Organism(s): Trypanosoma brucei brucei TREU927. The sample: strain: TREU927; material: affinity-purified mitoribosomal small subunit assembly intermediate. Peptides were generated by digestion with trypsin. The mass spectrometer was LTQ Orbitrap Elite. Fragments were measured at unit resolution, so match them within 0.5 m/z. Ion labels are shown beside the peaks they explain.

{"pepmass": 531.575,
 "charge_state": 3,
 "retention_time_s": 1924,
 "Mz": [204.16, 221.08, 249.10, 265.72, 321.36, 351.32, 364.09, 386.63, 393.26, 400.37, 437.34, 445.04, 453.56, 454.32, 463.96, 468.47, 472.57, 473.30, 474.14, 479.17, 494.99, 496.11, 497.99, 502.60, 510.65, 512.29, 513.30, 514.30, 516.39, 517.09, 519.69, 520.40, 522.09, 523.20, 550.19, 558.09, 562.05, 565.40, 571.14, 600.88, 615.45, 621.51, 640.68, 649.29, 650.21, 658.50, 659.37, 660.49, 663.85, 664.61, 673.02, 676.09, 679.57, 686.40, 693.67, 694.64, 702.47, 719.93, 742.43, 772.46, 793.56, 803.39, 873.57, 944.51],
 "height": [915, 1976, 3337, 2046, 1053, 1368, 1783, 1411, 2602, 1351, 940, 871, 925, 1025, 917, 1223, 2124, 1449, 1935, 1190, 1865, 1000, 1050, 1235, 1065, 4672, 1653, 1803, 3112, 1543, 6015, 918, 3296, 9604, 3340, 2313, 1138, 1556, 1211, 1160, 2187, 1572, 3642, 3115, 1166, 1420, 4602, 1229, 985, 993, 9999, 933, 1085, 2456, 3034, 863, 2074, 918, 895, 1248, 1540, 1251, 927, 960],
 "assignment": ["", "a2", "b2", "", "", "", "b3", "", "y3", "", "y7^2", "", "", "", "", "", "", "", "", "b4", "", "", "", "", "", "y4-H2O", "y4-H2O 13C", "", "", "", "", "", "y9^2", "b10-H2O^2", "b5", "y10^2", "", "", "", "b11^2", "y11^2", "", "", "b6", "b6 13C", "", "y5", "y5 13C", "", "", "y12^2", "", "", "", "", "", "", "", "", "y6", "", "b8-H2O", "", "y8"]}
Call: (-17.03)-QHDDAVATLEHMSR [secure]
Mods: cyclisation to pyroglutamate on the N-terminus
Formula: C65H101N21O24S
Calculated mass: 1591.7049 Da
Matched intensity: 49%
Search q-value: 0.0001
Source protein: Uncharacterized protein (Tb11.02.3670, Q385I0)
Protein's organism: Trypanosoma brucei
Order not fixed by the main ion series: Q1-H2, E10-H11, M12-R14